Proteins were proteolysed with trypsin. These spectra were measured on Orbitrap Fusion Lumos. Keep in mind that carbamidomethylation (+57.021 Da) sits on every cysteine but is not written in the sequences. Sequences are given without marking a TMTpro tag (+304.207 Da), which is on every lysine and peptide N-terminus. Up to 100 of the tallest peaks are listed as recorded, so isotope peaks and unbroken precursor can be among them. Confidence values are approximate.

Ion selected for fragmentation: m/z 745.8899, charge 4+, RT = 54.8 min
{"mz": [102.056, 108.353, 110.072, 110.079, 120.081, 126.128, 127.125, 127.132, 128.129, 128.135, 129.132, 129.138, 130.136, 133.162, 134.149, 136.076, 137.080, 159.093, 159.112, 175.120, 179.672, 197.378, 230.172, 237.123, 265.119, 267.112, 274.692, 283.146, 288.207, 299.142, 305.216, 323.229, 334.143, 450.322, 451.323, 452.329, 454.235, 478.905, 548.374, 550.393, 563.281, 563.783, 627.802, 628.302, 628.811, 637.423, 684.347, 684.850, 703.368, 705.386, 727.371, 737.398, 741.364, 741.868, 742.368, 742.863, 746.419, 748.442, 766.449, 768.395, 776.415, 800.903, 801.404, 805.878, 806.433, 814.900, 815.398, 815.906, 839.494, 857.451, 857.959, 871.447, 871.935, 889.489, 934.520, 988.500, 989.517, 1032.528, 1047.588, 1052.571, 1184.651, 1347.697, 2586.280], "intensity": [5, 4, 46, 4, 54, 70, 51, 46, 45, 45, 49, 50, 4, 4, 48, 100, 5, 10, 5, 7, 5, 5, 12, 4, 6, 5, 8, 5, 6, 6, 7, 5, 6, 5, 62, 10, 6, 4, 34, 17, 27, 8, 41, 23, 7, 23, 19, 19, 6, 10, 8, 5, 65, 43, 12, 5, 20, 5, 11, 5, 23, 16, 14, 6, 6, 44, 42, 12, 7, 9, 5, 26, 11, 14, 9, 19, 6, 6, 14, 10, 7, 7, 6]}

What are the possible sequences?
GPDEEGVHEINFLFYYESVK
Match confidence: firm
Could also be: none in contention

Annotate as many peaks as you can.
- y1, 451.323
- y2, 550.393
- y3, 637.423
- b4, 703.368
- b7, 988.500
- b8++, 563.281
- b9++, 627.802
- b10++, 684.347
- b11++, 741.364
- b12++, 814.900
- b13++, 871.447
- y4-H2O, 748.442
- int. HE, 267.112
- imm E, 102.056
- imm H, 110.072
- imm F, 120.081
- imm Y, 136.076
- whole tag, 305.216
- reporter ion, 126.128
- reporter ion, 127.125
- reporter ion, 127.132
- reporter ion, 128.129
- reporter ion, 128.135
- reporter ion, 129.132
- reporter ion, 129.138
- reporter ion, 130.136
- reporter ion, 134.149
- imm Y iso1, 137.080
- y1 iso1, 452.329
- b8++ iso1, 563.783
- b9++ iso1, 628.302
- b10++ iso1, 684.850
- b11++ iso1, 741.868
- b11++ iso2, 742.368
- b11++ iso3, 742.863
- b12++ iso1, 815.398
- b12++ iso2, 815.906

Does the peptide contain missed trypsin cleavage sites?
None were missed.

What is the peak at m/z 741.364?
Ion b11++ is the peak at m/z 741.364: the first 11 residues (GPDEEGVHEIN), charge 2+.

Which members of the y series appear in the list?
y1, y2 and y3.

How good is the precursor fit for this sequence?
The calculated m/z is 745.8861, so the error is +5.1 ppm.